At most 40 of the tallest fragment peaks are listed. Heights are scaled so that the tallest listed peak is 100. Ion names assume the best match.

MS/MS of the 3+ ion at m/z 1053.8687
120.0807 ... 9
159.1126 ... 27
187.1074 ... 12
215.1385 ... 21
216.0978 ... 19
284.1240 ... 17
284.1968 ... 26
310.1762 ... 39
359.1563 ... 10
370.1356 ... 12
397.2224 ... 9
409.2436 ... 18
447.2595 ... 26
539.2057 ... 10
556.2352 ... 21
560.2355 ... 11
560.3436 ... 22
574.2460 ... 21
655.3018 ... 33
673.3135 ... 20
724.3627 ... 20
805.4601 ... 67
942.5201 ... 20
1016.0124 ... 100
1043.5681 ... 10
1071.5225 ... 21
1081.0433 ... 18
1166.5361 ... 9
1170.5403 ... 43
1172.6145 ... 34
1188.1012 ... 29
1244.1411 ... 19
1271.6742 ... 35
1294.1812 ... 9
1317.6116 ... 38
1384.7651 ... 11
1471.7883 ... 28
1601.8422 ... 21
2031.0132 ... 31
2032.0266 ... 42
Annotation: 310.1762 is y2 +YK | 409.2436 is y3 +V | 805.4601 is y6 +PWL | 942.5201 is y7 +H | 1043.5681 is y8 +T | 1172.6145 is y9 +E | 1271.6742 is y10 +V | 1384.7651 is y11 +L | 1471.7883 is y12 +S | 2031.0132 is y17 | 1016.0124 is y17²⁺ | 1244.1411 is y21²⁺ | 187.1074 is b2 +SV | 359.1563 is b4 +GD | 574.2460 is b6 +SQ | 673.3135 is b7 +V | 1071.5225 is y18-H2O²⁺ | 556.2352 is b6-H2O | 655.3018 is b7-H2O | 159.1126 is a2 | 215.1385 is LT internal | 216.0978 is SQ internal | 284.1240 is PDA internal | 397.2224 is PWL internal | 560.2355 is PDAFE internal | 120.0807 is imm F | 2032.0266 is y17 13C
Possible sequences:
* SVGDSQVLTLEPDAFESLVETHPWLVYK (99%)
Modifications: none
Theoretical neutral mass: 3158.5812 Da
Matched intensity: 71%
Cleavages seen: 14 of 27
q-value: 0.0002

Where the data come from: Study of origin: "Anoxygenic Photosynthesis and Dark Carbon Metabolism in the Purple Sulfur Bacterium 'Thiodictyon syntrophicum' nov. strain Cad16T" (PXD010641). This sample is of Candidatus Thiodictyon syntrophicum str. Cad16 origin. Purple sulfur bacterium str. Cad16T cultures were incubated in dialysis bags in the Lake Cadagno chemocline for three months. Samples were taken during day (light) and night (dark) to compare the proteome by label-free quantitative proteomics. Conditions of this sample: strain: Cad16T; genome: GCA_002813775.1; material: cells from in situ dialysis bag culture; medium: autotrophic Pfennig's medium II; setting: Lake Cadagno chemocline, in situ. Digestion enzyme: trypsin. Instrument: Q Exactive (fragmentation by HCD).